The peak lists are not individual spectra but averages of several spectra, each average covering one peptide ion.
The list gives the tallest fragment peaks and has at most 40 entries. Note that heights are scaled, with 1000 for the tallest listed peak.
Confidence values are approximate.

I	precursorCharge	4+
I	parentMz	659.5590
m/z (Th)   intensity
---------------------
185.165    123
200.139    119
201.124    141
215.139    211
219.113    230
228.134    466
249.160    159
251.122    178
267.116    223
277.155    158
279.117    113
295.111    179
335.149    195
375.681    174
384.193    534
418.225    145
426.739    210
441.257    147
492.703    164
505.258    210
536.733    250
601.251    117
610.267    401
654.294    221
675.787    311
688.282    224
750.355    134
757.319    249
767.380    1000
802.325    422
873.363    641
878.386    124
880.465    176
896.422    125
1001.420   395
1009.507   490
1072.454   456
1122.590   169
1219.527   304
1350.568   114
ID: LGRNPNDIELYMFAQANSEHC(+57.02)R
Assignment confidence: 99%
Mods: carbamidomethylation on C21
Molecular formula: C111H171N35O36S2
Calculated monoisotopic mass: 2634.2067 Da
Share of listed intensity explained: 83%
Marked peaks: 219.113 int. FA, 249.160 int. LY-CO, 251.122 int. MF-CO, 267.116 int. YM-CO, 277.155 int. LY, 279.117 int. MF, 295.111 int. YM, 335.149 y2, 375.681 b7-NH3++, 384.193 b7++, 441.257 b4, 492.703 y8-NH3++, 505.258 b9++, 536.733 y9++, 601.251 y4, 610.267 y10++, 675.787 y11++, 688.282 y5, 750.355 b7-NH3, 757.319 y12++, 767.380 b7, 802.325 y6, 873.363 y7, 878.386 y14++, 880.465 b8, 1001.420 y8, 1009.507 b9, 1072.454 y9, 1122.590 b10, 1219.527 y10, 1350.568 y11

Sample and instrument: The origin of the sample is Escherichia coli. Fragmentation was done with HCD.